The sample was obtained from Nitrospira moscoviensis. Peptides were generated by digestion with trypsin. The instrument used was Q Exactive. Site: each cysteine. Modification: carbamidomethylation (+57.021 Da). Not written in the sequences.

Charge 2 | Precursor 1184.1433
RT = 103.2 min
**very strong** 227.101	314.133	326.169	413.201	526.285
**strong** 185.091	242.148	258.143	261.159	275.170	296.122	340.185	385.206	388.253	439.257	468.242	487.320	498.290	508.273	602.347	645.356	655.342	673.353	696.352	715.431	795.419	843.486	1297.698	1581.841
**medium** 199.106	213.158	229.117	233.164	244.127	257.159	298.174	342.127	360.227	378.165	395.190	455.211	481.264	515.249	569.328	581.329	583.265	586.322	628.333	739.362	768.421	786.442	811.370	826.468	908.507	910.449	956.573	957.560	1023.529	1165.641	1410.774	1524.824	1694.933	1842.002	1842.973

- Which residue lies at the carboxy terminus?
  K, that is, lysine.

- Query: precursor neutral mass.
  The expression (m/z − 1.00728) × 2 evaluates to 2366.272 Da.

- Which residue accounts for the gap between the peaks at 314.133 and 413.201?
  The gap comes to 99.068. The residue that fits is valine (V), residue mass 99.068.

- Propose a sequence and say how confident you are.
  SPEVLFLGNIDPELQLDVLQK 99%

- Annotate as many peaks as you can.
  275.170 is y2, 388.253 is y3, 487.320 is y4, 602.347 is y5, 715.431 is y6, 843.486 is y7, 956.573 is y8, 1297.698 is y11, 1410.774 is y12, 1581.841 is y14, 1694.933 is y15, 1842.002 is y16, 185.091 is b2, 314.133 is b3, 413.201 is b4, 526.285 is b5, 673.353 is b6, 786.442 is b7, 257.159 is y2-H2O, 258.143 is y2-NH3, 826.468 is y7-NH3, 1165.641 is y10-NH3, 296.122 is b3-H2O, 395.190 is b4-H2O, 508.273 is b5-H2O, 655.342 is b6-H2O, 768.421 is b7-H2O, 385.206 is a4, 498.290 is a5, 645.356 is a6, 199.106 is PE-CO internal, 213.158 is VL internal, 227.101 is PE internal, 229.117 is EV internal, 233.164 is LF-CO internal, 242.148 is LQ internal, 261.159 is LF internal, 326.169 is PEV internal, 340.185 is PEL internal, 342.127 is DPE internal, 360.227 is VLF internal, 455.211 is IDPE internal, 468.242 is PELQ internal, 581.329 is PELQL internal, 586.322 is PEVLF internal, 696.352 is PELQLD internal

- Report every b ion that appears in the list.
  b2, b3, b4, b5, b6 and b7.

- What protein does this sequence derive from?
  Putative Carbohydrate/purine kinase, PfkB family (NITMOv2_3689, A0A0K2GGL4), residues 115 to 135.

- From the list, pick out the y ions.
  y2, y3, y4, y5, y6, y7, y8, y11, y12, y14, y15 and y16.